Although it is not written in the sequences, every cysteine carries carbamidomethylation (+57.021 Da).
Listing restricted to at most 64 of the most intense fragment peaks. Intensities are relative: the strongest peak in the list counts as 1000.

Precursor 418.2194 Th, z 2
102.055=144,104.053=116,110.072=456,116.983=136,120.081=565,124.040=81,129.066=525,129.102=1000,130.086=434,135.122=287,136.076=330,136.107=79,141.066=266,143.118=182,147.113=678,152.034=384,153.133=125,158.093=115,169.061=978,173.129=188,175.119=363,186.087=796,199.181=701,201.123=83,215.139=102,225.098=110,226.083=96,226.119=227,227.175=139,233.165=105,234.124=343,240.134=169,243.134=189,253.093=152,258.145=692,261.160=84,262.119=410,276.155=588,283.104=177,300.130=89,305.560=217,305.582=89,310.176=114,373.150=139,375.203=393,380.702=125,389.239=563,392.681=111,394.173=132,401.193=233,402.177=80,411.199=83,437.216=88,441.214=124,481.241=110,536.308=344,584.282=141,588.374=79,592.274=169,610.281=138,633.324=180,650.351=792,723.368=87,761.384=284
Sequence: GQNFLEK - 0.99
Monoisotopic mass: 834.4236 Da
Precursor error: +0.8 ppm
Bond coverage: 5 of 6
Protein's organism: Mus musculus
Precursor neutral mass: 834.424 Da
Peptide ends: one end was not made by the enzyme
Assignments:
E immonium: 102.055
F immonium: 120.081
y1-H2O: 129.102
y1-NH3: 130.086
y1: 147.113
a2: 158.093
b2-NH3: 169.061
b2: 186.087
int. LE-CO: 215.139
int. FL-CO: 233.165
int. NF-CO: 234.124
int. LE: 243.134
y2-H2O: 258.145
int. FL: 261.160
int. NF: 262.119
y2: 276.155
b3-NH3: 283.104
b3: 300.130
int. NFL: 375.203
y6-H2O++: 380.702
y3: 389.239
y4: 536.308
y5-NH3: 633.324
y5: 650.351
y6-NH3: 761.384

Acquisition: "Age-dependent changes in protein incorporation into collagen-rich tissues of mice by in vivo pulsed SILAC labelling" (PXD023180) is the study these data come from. Taxon: Mus musculus. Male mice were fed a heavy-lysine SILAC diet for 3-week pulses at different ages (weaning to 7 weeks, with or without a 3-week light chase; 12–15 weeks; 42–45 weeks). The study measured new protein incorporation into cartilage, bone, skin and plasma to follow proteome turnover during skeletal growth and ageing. Experimental condition: treatment: pulsed SILAC heavy lysine diet. Protease used: trypsin. Ion dissociation was performed by HCD.